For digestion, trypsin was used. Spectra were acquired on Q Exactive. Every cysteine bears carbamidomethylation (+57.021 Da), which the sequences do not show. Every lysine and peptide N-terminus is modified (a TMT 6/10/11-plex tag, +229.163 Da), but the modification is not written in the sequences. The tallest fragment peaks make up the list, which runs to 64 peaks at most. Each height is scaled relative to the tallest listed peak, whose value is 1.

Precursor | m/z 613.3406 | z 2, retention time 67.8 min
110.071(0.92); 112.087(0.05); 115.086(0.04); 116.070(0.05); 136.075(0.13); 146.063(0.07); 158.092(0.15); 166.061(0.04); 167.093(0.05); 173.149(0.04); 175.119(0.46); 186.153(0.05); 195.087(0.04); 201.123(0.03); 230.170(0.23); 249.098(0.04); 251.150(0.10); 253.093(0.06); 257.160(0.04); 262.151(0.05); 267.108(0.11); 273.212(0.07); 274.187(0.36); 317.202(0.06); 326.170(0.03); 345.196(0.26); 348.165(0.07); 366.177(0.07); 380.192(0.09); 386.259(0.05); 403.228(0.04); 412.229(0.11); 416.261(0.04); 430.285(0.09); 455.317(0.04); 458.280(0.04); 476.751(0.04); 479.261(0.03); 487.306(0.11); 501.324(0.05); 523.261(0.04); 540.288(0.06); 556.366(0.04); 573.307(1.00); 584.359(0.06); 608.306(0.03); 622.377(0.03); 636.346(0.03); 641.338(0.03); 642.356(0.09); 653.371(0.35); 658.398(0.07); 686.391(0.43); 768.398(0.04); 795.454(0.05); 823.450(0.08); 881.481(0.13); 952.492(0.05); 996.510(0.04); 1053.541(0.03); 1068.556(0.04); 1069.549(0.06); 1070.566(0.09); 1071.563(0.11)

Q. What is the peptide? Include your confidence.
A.
- DIDIHEVR	99%

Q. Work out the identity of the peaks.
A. 110.07 imm(H), 112.09 imm(R-NH3), 158.09 y1-NH3, 175.12 y1, 230.17 cleaved tag, 249.10 int(HE-H2O), 251.15 int(IH), 257.16 y2-NH3, 267.11 int(HE), 274.19 y2, 317.20 a1, 345.20 b1, 366.18 int(DIH), 380.19 int(IHE), 403.23 y3, 412.23 b5^2+, 430.29 a2, 458.28 b2, 476.75 b6^2+, 479.26 int(IDIH), 523.26 y4-NH3, 540.29 y4, 573.31 b3, 636.35 y5-NH3, 653.37 y5, 658.40 a4, 686.39 b4, 768.40 y6, 795.45 a5, 823.45 b5, 881.48 y7, 952.49 b6